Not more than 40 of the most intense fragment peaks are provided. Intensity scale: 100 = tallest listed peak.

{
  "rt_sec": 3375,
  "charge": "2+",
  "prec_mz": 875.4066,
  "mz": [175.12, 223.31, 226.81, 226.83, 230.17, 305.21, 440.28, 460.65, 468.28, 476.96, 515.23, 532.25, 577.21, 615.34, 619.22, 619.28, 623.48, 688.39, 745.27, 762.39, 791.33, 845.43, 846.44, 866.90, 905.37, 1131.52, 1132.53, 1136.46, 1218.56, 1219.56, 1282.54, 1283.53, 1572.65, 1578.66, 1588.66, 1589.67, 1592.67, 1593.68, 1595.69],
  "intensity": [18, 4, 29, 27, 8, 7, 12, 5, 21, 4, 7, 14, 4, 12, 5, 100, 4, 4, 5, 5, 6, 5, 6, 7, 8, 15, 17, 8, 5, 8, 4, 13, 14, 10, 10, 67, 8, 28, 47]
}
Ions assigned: 175.12: y1 +R, 532.25: y4 +PME, 619.28: y5 +S, 791.33: y7 +GD, 905.37: y8 +N, 1282.54: y11 +FTE, 468.28: b1 +(+304.21)-Y, 615.34: b2 +F, 845.43: b4 +TE, 1131.52: b7 +NGD, 1218.56: b8 +S, 515.23: y4-NH3, 440.28: a1, 866.90: prec-NH3^2, 305.21: tag ion, 1132.53: b7 13C
Suggested sequence: (+304.21)-YFTENGDSPMER (near certain)
Elemental formula: C69[13C]7H113N17[15N]2O26S; Calculated monoisotopic mass: 1748.8000 Da; Precursor error: -0.8 ppm; Matched intensity: 45%; Cleavages seen: 7 of 11; Observed mass: 1748.799 Da; Residues the ladder does not order: T3-E4, G6-D7, P9-E11

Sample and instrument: Protein cleavage by trypsin. The measurements were made on Orbitrap Fusion Lumos.